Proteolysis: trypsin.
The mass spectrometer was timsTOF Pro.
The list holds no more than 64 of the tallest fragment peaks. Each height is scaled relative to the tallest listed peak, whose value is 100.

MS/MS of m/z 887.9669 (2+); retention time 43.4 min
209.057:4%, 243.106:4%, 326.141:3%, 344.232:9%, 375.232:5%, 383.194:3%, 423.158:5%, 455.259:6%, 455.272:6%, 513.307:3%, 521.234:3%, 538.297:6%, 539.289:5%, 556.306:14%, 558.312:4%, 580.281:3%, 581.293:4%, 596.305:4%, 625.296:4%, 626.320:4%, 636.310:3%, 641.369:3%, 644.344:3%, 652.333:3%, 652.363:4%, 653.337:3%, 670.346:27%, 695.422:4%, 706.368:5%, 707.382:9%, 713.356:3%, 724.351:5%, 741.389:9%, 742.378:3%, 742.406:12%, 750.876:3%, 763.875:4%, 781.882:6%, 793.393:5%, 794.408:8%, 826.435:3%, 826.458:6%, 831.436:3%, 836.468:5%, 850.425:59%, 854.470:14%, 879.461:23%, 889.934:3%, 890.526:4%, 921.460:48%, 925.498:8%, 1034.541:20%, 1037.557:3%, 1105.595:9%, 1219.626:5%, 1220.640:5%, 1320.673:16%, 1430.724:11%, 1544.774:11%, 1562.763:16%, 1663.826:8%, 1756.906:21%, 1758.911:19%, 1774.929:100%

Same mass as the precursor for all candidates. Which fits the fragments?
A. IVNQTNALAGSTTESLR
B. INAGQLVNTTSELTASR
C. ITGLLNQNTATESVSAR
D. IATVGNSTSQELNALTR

Answer A: IVNQTNALAGSTTESLR.

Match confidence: 99%
Interpreted peaks:
243.106  internal-NQ
375.232  y3
455.259  b4
538.297  b5-H2O
539.289  b5-NH3
556.306  b5
652.333  b6-H2O
653.337  b6-NH3
670.346  b6
706.368  y6
724.351  b7-NH3
741.389  b7
781.882  y15^2
793.393  y7
831.436  y16^2
836.468  b8-H2O
850.425  y8
854.470  b8
879.461  precursor-NH3^2
921.460  y9
925.498  b9
1034.541  y10
1105.595  y11
1219.626  y12
1220.640  y12 M+1
1320.673  y13
1430.724  y14-H2O
1544.774  y15-H2O
1562.763  y15
1774.929  precursor